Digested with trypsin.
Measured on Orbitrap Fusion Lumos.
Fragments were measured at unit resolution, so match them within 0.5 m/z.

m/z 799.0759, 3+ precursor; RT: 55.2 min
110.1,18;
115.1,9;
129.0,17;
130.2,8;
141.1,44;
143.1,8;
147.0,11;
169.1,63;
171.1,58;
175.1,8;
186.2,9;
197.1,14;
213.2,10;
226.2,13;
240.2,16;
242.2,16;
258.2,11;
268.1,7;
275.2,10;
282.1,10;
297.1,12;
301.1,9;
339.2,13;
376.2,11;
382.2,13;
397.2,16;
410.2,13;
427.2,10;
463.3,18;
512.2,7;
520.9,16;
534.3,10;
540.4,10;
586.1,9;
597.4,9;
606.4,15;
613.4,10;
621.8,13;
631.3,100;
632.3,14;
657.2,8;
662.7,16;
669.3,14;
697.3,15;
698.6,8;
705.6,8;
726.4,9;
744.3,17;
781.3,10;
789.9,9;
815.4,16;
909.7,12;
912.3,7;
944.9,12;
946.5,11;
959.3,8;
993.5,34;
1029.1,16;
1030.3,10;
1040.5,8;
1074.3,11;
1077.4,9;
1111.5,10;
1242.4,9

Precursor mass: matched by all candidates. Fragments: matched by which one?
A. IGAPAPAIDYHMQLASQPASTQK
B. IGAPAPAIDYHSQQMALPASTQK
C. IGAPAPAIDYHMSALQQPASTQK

Answer: B (IGAPAPAIDYHSQQMALPASTQK).

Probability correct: 99%
Ion assignments: y6 631.3; b2 171.1; y18++ 993.5; y4 463.3; imm(H) 110.1; y7 744.3; y1-H2O 129.0; b3 242.2; y18+++ 662.7; y19++ 1029.1; y8 815.4; y6 13C 632.3; b4 339.2; b5 410.2; a5 382.2; y16++ 909.7; y17++ 944.9; y1 147.0; y9 946.5; y2-NH3 258.2; y3 376.2; y2 275.2; y5 534.3; y7-H2O 726.4; y20++ 1077.4; b12++ 597.4; a2 143.1; y5++ 268.1